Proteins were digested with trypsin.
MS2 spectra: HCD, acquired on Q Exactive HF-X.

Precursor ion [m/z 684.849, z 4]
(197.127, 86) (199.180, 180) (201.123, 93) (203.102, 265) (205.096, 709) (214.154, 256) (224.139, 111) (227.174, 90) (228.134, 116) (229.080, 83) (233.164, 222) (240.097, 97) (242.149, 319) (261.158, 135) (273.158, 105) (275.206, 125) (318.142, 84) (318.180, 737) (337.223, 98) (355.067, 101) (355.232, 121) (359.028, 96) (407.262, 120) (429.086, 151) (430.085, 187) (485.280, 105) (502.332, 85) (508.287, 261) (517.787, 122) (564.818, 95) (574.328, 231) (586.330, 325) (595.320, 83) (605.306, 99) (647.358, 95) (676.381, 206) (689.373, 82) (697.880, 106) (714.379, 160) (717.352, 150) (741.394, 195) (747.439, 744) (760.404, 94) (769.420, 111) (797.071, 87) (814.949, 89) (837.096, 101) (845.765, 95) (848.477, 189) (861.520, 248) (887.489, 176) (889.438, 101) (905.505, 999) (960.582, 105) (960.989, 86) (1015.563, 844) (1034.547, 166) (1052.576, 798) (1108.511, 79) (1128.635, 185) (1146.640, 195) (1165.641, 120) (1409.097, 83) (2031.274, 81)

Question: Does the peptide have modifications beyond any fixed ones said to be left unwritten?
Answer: Yes - oxidation on M18.

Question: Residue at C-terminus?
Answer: K, that is, lysine.

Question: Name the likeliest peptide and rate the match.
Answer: TTEQDLKEYFSTFGEVLM(ox)VQVKK
ID confidence: near certain

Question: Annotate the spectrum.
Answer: 203.102 is b2 | 861.520 is y7 | 741.394 is y13++ | 1146.640 is y10 | 1128.635 is y10-H2O | 275.206 is y2 | 697.880 is y12++ | 960.582 is y8 | 647.358 is y11++ | 564.818 is y10-H2O++ | 814.949 is y14++ | 960.989 is y16++ | 502.332 is y4 | 689.373 is y12-NH3++ | 1108.511 is b9

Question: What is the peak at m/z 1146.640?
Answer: The ion observed at m/z 1146.640 is y10. It represents the last 10 residues (GEVLMVQVKK), charge 1+.

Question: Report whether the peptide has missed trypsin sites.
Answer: 2 altogether: after K7 and K22.

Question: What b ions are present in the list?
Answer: b2 and b9.

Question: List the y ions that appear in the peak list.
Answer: y2, y4, y7, y8, y10, y11, y12, y13, y14 and y16.